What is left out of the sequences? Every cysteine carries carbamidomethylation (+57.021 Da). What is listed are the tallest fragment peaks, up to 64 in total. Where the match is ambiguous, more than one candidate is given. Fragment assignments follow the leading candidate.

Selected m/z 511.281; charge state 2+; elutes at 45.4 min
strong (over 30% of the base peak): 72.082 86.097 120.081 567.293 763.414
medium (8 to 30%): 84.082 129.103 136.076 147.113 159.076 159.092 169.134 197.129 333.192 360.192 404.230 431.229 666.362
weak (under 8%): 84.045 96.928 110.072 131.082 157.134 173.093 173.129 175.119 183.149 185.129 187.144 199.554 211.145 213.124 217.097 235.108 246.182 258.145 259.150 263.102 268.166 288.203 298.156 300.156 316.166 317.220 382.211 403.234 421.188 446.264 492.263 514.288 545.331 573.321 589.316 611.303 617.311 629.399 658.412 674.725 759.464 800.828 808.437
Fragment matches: y1 +K (147.113) | y2 +V (246.182) | y3 +A (317.220) | y4 +E (446.264) | y5 +V (545.331) | y6 +L (658.412) | y7 +T (759.464) | b2 +FD (263.102) | y1-H2O (129.103) | a2 (235.108) | internal-VEA (300.156) | imm(V) (72.082) | imm(E-H2O) (84.045) | imm(K-NH3) (84.082) | imm(L/I) (86.097) | imm(F) (120.081)
Call: FDTLVEAVK, 98%
Modifications: none
Molecular formula: C47H76N10O15
Calculated mass: 1020.5492 Da
Explained intensity: 40%
Cleavages seen: 7 of 8
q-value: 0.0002
From protein: Methionine aminopeptidase 2 (G4VD99)
Protein positions: 258-266
Likely also present: TGVPVYAWK (2+), giving b2 (159.076) | b3 (258.145) | y2 (333.192) | y3 (404.230) | y4 (567.293) | y5 (666.362) | y6 (763.414)

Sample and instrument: The sample under study is from Schistosoma mansoni. Sample conditions: material: esophageal fragment; time: adult, 45 days after mouse infection. The protease used was trypsin.